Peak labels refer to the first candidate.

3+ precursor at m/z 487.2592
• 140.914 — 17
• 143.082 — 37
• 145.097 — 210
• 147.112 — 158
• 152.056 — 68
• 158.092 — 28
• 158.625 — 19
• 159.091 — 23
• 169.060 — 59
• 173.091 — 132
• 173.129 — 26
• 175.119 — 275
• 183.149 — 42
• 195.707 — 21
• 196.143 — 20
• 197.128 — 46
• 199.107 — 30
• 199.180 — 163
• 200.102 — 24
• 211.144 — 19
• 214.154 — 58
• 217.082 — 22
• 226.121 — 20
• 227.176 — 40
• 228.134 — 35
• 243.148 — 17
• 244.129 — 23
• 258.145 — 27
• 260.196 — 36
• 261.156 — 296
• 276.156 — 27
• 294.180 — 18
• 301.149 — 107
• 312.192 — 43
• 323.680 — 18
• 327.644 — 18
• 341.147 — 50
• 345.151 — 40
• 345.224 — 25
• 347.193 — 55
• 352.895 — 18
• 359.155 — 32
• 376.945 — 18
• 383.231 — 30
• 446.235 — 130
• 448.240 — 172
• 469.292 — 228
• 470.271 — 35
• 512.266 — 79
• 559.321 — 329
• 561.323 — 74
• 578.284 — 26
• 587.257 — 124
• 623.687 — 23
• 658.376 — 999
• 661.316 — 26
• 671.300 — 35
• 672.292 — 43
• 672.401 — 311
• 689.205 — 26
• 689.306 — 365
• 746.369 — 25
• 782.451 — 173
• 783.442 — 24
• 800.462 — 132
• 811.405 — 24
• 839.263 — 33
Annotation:
y1 +K	147.112
y2 +E	276.156
y3 +A	347.193
y4 +T	448.240
y5 +L	561.323
y6 +P	658.376
b2 +TD	217.082
b3(2+) +K	173.091
b6 +TDQ	689.306
y2-H2O	258.145
b6-H2O	671.300
b6-NH3	672.292
a6	661.316
internal PLT-H2O	294.180
internal PLT	312.192
internal PLTA	383.231
Sequence: TDKTDQIPLTAEK (0.99)
PTMs: none
Molecular formula: C62H106N16O24
Monoisotopic mass: 1458.7566 Da
Mass error: -0.6 ppm
Explained intensity: 38%
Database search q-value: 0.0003
Protein: Serum response factor-binding protein 1 (CELE_F18C12.3, G5EFM7)
Residues: 98-110
Protein's organism: Caenorhabditis elegans

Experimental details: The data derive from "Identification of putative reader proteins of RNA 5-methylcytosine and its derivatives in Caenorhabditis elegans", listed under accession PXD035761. Sample source (organism): Caenorhabditis elegans. Conditions of this sample: material: whole worm lysate, RNA bait pulldown; time: gravid adult; medium: NGM plates with E. coli HB101. Digestion: trypsin. Instrument used: Q Exactive. Processing: isotope clusters collapsed and converted to charge 1; other peaks left as measured.